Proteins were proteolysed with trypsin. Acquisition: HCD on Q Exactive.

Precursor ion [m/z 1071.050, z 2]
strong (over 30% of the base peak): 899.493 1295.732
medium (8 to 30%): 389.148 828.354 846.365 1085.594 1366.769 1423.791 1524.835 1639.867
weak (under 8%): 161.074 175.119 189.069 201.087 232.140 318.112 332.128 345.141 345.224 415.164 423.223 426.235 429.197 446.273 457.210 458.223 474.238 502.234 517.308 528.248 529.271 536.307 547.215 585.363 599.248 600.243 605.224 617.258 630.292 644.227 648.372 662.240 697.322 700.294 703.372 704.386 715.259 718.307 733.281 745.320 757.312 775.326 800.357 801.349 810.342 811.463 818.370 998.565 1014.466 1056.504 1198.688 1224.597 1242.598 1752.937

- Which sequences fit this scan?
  {"GMEALDTGAPISVPVGEATLGR": 0.99}

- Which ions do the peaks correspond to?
  175.12 = y1; 232.14 = y2; 345.22 = y3; 446.27 = y4; 517.31 = y5; 703.37 = y7; 899.49 = y9; 998.57 = y10; 1085.59 = y11; 1198.69 = y12; 1295.73 = y13; 648.37 = y13^2; 1366.77 = y14; 1423.79 = y15; 1524.84 = y16; 1639.87 = y17; 1752.94 = y18; 189.07 = b2; 318.11 = b3; 389.15 = b4; 502.23 = b5; 617.26 = b6; 718.31 = b7; 775.33 = b8; 846.37 = b9; 1056.50 = b11; 1242.60 = b13; 599.25 = b6-H2O; 700.29 = b7-H2O; 757.31 = b8-H2O; 828.35 = b9-H2O; 1224.60 = b13-H2O; 161.07 = a2; 474.24 = a5; 818.37 = a9; 201.09 = internal-EA; 332.13 = internal-MEA; 345.14 = internal-DTGA; 429.20 = internal-EALD; 704.39 = y7+i

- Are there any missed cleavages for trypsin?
  None present.